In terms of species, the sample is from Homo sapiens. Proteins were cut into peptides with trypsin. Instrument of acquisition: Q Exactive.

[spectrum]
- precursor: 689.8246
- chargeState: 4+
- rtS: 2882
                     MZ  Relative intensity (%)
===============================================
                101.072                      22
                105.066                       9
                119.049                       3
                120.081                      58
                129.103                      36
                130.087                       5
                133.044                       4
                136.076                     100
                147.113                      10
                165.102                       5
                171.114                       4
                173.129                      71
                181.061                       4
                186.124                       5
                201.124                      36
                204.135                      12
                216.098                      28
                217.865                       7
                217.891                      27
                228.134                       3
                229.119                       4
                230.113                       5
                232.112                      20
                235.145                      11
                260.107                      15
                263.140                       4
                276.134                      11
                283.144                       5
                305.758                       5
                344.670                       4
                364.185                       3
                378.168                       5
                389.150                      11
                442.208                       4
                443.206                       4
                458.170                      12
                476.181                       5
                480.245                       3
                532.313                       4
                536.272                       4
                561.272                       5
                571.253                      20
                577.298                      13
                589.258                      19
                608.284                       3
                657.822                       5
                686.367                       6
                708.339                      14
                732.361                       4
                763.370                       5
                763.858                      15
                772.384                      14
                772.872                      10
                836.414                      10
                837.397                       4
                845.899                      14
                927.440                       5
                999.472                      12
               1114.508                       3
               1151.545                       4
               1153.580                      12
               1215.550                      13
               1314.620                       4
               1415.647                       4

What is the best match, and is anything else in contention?
C[Carbamidomethyl]VESLVSQYFQTVTDYGKDLM[Oxidation]EK
Certainty: 0.99

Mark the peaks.
y1+ +K at 147.11, y4+ +LM[Oxidation]E at 536.27, y7+ +GKD at 836.41, y8+ +Y at 999.47, y9+ +D at 1114.51, y10+ +T at 1215.55, y10++ at 608.28, y11+ +V at 1314.62, y11++ at 657.82, y12+ +T at 1415.65, y12++ at 708.34, y13++ +Q at 772.38, y14++ +F at 845.90, y15++ +Y at 927.44, b2+ +C[Carbamidomethyl]V at 260.11, b3+ +E at 389.15, b4+ +S at 476.18, b5+ +L at 589.26, y1-H2O+ at 129.10, y1-NH3+ at 130.09, y13-H2O++ at 763.37, y13-NH3++ at 763.86, y14-NH3++ at 837.40, b4-H2O+ at 458.17, b5-H2O+ at 571.25, a1+ at 133.04, a2+ at 232.11, a5+ at 561.27, int(SL-CO) at 173.13, int(GK) at 186.12, int(SL) at 201.12, int(SQ) at 216.10, int(VE) at 229.12, int(QT) at 230.11, int(FQ) at 276.13, imm. Q at 101.07, imm. F at 120.08, imm. Y at 136.08

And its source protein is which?
Apolipoprotein A-II (APOA2, P02652), residues 29 to 51.